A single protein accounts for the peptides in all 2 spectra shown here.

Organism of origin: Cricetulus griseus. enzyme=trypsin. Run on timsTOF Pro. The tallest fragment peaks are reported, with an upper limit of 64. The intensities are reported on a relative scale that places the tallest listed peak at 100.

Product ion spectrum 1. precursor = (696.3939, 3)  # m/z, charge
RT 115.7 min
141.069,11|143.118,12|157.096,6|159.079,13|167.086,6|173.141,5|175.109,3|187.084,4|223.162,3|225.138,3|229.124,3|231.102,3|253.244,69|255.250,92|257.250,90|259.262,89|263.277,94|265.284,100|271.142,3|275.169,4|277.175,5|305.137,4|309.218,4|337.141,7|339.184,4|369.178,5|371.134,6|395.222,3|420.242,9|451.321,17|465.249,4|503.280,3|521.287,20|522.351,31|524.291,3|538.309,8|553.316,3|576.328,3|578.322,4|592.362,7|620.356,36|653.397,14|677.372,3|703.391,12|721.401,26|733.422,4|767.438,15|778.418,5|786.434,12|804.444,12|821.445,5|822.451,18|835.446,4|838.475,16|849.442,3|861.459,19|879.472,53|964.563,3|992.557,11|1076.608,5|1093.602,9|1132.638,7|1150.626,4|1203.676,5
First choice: [TMTpro]-DTVTTGLTGVANMAK[TMTpro] (firm)
Ions assigned:
141.069,11 [unassigned]|143.118,12 [unassigned]|157.096,6 [unassigned]|159.079,13 [unassigned]|167.086,6 [unassigned]|173.141,5 [unassigned]|175.109,3 [unassigned]|187.084,4 [unassigned]|223.162,3 [unassigned]|225.138,3 [unassigned]|229.124,3 [unassigned]|231.102,3 [unassigned]|253.244,69 [unassigned]|255.250,92 [unassigned]|257.250,90 [unassigned]|259.262,89 [unassigned]|263.277,94 [unassigned]|265.284,100 [unassigned]|271.142,3 [unassigned]|275.169,4 [unassigned]|277.175,5 [unassigned]|305.137,4 [unassigned]|309.218,4 [unassigned]|337.141,7 [unassigned]|339.184,4 [unassigned]|369.178,5 [unassigned]|371.134,6 [unassigned]|395.222,3 [unassigned]|420.242,9 [b1]|451.321,17 [y1]|465.249,4 [unassigned]|503.280,3 [b2-H2O]|521.287,20 [b2]|522.351,31 [y2]|524.291,3 [unassigned]|538.309,8 [unassigned]|553.316,3 [unassigned]|576.328,3 [unassigned]|578.322,4 [unassigned]|592.362,7 [a3]|620.356,36 [b3]|653.397,14 [y3]|677.372,3 [unassigned]|703.391,12 [b4-H2O]|721.401,26 [b4]|733.422,4 [unassigned]|767.438,15 [y4]|778.418,5 [unassigned]|786.434,12 [unassigned]|804.444,12 [b5-H2O]|821.445,5 [y5-NH3]|822.451,18 [b5]|835.446,4 [unassigned]|838.475,16 [y5]|849.442,3 [unassigned]|861.459,19 [b6-H2O]|879.472,53 [b6]|964.563,3 [a7]|992.557,11 [b7]|1076.608,5 [unassigned]|1093.602,9 [b8]|1132.638,7 [unassigned]|1150.626,4 [b9]|1203.676,5 [unassigned]

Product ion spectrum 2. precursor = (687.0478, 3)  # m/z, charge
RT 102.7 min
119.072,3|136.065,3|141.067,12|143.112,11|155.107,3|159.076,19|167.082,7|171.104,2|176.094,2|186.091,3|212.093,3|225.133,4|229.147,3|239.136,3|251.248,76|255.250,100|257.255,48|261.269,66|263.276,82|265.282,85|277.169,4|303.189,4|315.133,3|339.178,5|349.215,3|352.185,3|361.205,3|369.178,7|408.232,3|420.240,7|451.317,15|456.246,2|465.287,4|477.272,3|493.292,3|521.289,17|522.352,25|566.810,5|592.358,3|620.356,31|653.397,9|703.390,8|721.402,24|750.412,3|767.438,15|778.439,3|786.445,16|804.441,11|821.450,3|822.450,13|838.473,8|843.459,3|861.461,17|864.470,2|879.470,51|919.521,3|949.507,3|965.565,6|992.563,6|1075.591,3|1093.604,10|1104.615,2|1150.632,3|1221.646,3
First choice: [TMTpro]-DTVTTGLTGAANMAK[TMTpro] (firm)
Ions assigned:
119.072,3 [unassigned]|136.065,3 [unassigned]|141.067,12 [unassigned]|143.112,11 [unassigned]|155.107,3 [unassigned]|159.076,19 [unassigned]|167.082,7 [unassigned]|171.104,2 [unassigned]|176.094,2 [unassigned]|186.091,3 [unassigned]|212.093,3 [unassigned]|225.133,4 [unassigned]|229.147,3 [unassigned]|239.136,3 [unassigned]|251.248,76 [unassigned]|255.250,100 [unassigned]|257.255,48 [unassigned]|261.269,66 [unassigned]|263.276,82 [unassigned]|265.282,85 [unassigned]|277.169,4 [unassigned]|303.189,4 [unassigned]|315.133,3 [unassigned]|339.178,5 [unassigned]|349.215,3 [unassigned]|352.185,3 [unassigned]|361.205,3 [unassigned]|369.178,7 [unassigned]|408.232,3 [unassigned]|420.240,7 [b1]|451.317,15 [y1]|456.246,2 [unassigned]|465.287,4 [unassigned]|477.272,3 [unassigned]|493.292,3 [a2]|521.289,17 [b2]|522.352,25 [y2]|566.810,5 [unassigned]|592.358,3 [a3]|620.356,31 [b3]|653.397,9 [y3]|703.390,8 [b4-H2O]|721.402,24 [b4]|750.412,3 [y4-NH3]|767.438,15 [y4]|778.439,3 [unassigned]|786.445,16 [unassigned]|804.441,11 [b5-H2O]|821.450,3 [y5-NH3]|822.450,13 [b5]|838.473,8 [y5]|843.459,3 [unassigned]|861.461,17 [b6-H2O]|864.470,2 [unassigned]|879.470,51 [b6]|919.521,3 [unassigned]|949.507,3 [y7-NH3]|965.565,6 [unassigned]|992.563,6 [b7]|1075.591,3 [b8-H2O]|1093.604,10 [b8]|1104.615,2 [unassigned]|1150.632,3 [b9]|1221.646,3 [b10]

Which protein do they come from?
Perilipin-4 (Plin4, A0A3L7HKZ8).

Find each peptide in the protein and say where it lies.
DTVTTGLTGVANMAK (331-345), DTVTTGLTGAANMAK (430-444).

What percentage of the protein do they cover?
30/1416 residues (2%).